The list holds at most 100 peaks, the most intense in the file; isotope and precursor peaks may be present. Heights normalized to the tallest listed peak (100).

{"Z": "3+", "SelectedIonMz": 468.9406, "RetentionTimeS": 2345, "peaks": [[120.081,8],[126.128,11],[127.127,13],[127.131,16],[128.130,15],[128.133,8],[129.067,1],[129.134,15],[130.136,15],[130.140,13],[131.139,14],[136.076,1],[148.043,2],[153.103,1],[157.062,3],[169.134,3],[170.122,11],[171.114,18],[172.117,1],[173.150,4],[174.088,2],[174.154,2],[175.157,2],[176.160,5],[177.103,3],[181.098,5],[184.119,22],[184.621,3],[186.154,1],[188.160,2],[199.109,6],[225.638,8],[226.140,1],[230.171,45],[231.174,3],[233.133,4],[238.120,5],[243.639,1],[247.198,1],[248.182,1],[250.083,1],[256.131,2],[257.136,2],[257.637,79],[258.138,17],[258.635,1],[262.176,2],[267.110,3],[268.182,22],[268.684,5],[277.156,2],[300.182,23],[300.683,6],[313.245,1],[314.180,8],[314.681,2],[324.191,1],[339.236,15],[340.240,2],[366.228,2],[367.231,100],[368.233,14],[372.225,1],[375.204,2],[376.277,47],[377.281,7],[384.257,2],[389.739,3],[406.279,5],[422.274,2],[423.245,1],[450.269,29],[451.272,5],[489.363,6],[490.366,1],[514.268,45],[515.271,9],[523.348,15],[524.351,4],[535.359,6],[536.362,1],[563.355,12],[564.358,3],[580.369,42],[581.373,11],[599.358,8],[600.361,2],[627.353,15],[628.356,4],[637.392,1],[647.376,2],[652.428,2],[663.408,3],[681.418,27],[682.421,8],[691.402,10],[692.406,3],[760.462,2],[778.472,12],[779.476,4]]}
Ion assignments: [(376.277, "y1"), (523.348, "y2"), (262.176, "y2++"), (580.369, "y3"), (681.418, "y4"), (778.472, "y5"), (389.739, "y5++"), (367.231, "b1"), (184.119, "b1++"), (514.268, "b2"), (257.637, "b2++"), (627.353, "b3"), (314.180, "b3++"), (663.408, "y4-H2O"), (760.462, "y5-H2O"), (450.269, "b2-CH4SO"), (563.355, "b3-CH4SO"), (339.236, "a1"), (599.358, "a3"), (171.114, "internal PT-CO"), (181.098, "internal PT-H2O"), (199.109, "internal PT"), (238.120, "internal PTG-H2O"), (256.131, "internal PTG"), (120.081, "immonium F"), (230.171, "cleaved tag"), (126.128, "reporter ion"), (127.127, "reporter ion"), (127.131, "reporter ion"), (128.130, "reporter ion"), (128.133, "reporter ion"), (129.134, "reporter ion"), (130.136, "reporter ion"), (130.140, "reporter ion"), (131.139, "reporter ion"), (172.117, "internal PT-CO 13C"), (184.621, "b1++ 13C"), (231.174, "cleaved tag 13C"), (258.138, "b2++ 13C"), (314.681, "b3++ 13C"), (340.240, "a1 13C"), (368.233, "b1 13C"), (377.281, "y1 13C"), (451.272, "b2-CH4SO 13C"), (515.271, "b2 13C"), (524.351, "y2 13C"), (564.358, "b3-CH4SO 13C"), (581.373, "y3 13C"), (600.361, "a3 13C"), (628.356, "b3 13C"), (682.421, "y4 13C"), (779.476, "y5 13C")]
Assignment: [+229.1629]-HM[+15.9949]LPTGFK[+229.1629] (confidence 99%)
PTMs: a TMT 6/10/11-plex tag on the N-terminus, oxidation on M2 and a TMT 6/10/11-plex tag on K8 | Elemental formula: C59[13C]8H107N13[15N]2O15S | Calculated mass: 1403.8001 Da | Precursor mass error: -0.1 ppm | Matched intensity: 82% | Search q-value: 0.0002 | Residues whose order the peaks leave open: none

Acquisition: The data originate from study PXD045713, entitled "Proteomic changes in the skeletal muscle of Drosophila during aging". Taxonomy: Drosophila melanogaster. Sample details: run type: fraction series; strain: w1118; material: thorax (skeletal muscle), male; mixed conditions: age 1 week and 8 weeks; fraction: 11. Digestion enzyme: trypsin. Fragmentation was carried out by HCD, with Orbitrap Fusion as the instrument.